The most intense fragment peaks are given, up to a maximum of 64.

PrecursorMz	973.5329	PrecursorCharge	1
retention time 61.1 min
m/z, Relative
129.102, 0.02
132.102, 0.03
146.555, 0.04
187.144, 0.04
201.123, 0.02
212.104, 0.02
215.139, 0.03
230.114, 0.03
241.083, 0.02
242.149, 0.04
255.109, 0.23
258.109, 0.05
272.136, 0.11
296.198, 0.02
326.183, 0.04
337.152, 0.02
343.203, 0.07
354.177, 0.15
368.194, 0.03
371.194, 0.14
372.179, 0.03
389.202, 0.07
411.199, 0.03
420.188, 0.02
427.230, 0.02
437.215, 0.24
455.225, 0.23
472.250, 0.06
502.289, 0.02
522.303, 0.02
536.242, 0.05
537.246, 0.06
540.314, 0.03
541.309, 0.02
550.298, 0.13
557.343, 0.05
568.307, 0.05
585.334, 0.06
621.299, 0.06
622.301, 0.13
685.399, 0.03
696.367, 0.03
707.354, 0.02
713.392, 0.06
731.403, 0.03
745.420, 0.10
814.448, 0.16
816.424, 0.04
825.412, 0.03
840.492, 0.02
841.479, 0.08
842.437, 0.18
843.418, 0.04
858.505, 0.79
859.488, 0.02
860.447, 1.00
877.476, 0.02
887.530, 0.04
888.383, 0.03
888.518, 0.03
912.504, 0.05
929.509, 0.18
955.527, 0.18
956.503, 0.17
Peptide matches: {"DRVTIQEL": 0.80, "ISRDLQEL": 0.20}
Precursor neutral mass: 972.526 Da
Assignments under the best match: {"y7": 858.505, "b4-NH3": 455.225, "precursor-H2O": 955.527, "b7": 842.437, "precursor-NH3": 956.503, "y3-H2O": 371.194, "b2": 272.136, "y7-NH3": 841.479, "y3": 389.202, "b6": 713.392, "b4": 472.250, "b5": 585.334, "b5-NH3": 568.307, "a5": 557.343, "y1": 132.102, "b7-NH3": 825.412, "a6": 685.399, "b6-NH3": 696.367, "y7-H2O": 840.492, "y4": 502.289}

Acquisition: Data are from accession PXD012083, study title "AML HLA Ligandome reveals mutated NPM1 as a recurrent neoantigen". The sample originates from Homo sapiens. The sample: clinical group: acute myeloid leukemia; extract: HLA-bound peptides (immunoprecipitation). There was no protease digestion in this experiment. The peptide ions were fragmented by HCD.